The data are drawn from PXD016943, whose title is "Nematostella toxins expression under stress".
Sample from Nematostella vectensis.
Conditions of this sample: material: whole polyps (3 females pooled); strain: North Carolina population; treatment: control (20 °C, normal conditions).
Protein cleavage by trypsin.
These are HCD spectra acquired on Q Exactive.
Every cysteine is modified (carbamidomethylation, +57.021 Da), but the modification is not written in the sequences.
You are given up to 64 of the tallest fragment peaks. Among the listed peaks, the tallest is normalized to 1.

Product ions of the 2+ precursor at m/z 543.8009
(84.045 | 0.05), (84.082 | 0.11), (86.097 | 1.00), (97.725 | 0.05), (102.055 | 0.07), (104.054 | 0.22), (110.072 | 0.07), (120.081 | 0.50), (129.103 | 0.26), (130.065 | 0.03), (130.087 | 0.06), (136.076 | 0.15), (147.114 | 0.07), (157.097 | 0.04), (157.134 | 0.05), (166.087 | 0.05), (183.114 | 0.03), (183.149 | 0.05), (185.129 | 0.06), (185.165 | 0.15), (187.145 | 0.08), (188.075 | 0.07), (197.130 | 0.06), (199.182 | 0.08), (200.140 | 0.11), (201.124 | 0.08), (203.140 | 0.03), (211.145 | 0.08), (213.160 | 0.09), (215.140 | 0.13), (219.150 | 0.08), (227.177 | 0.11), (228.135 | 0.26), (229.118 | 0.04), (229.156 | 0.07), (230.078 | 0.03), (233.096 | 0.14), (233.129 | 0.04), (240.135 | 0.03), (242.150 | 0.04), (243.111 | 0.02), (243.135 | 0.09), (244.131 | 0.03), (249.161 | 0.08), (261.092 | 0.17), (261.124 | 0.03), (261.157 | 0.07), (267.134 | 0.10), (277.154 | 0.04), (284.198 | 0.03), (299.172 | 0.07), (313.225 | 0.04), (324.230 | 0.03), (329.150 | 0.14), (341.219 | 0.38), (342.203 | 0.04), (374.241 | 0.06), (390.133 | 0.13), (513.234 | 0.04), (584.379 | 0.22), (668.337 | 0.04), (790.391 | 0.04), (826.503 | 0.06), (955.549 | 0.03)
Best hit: MEEIPLLNK (very high)
Mods: none
Formula: C48H83N11O15S
Theoretical neutral mass: 1085.5791 Da
Precursor error: +7.5 ppm
Intensity explained: 47%
Cleavages seen: 7 of 8
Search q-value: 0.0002
Protein: Eukaryotic translation initiation factor 3 subunit A (v1g190699, A7SK48)
Location: 710-718
Organism: Nematostella vectensis
Residues the ladder does not order: P5-L6
Peak identities: [(84.045, "E-H2O immonium"), (84.082, "K-NH3 immonium"), (86.097, "L/I immonium"), (102.055, "E immonium"), (104.054, "M immonium"), (129.103, "y1-H2O"), (130.087, "y1-NH3"), (147.114, "y1"), (233.096, "a2"), (244.131, "y2-NH3"), (261.092, "b2"), (261.157, "y2"), (324.230, "internal IPL"), (341.219, "internal LLN"), (374.241, "y3"), (390.133, "b3"), (584.379, "y5"), (826.503, "y7"), (955.549, "y8")]